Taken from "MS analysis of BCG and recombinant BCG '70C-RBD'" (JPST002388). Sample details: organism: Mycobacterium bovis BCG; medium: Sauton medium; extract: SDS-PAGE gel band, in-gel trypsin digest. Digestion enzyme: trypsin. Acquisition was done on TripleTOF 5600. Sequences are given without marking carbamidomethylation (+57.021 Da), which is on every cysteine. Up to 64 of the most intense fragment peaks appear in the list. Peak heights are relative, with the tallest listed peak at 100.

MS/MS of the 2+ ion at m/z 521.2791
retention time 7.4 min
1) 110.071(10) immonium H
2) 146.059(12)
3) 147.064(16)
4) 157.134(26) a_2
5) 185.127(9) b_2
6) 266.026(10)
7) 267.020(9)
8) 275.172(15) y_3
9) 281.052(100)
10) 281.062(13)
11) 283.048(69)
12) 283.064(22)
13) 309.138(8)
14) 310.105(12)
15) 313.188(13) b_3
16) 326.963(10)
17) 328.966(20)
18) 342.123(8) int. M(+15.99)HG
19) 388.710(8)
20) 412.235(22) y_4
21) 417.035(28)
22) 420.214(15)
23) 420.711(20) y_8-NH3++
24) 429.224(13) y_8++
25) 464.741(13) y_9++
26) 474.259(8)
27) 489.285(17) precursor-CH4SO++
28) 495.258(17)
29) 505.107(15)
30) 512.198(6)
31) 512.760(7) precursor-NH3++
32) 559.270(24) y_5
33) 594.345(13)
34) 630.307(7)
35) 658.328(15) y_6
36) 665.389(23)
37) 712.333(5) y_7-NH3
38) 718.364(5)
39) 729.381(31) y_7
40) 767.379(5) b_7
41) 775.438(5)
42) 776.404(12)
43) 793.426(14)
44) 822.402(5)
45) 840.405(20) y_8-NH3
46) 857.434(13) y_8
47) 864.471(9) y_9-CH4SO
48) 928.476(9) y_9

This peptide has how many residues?
Residues: 10.

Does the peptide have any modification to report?
Yes. What should be reported: oxidation on M6.

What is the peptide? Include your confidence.
LAQAVM(+15.99)HGAK, 0.99

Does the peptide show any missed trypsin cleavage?
Missed cleavages: none.

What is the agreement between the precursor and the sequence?
The deviation from the calculated m/z of 521.2791 is -0.1 ppm.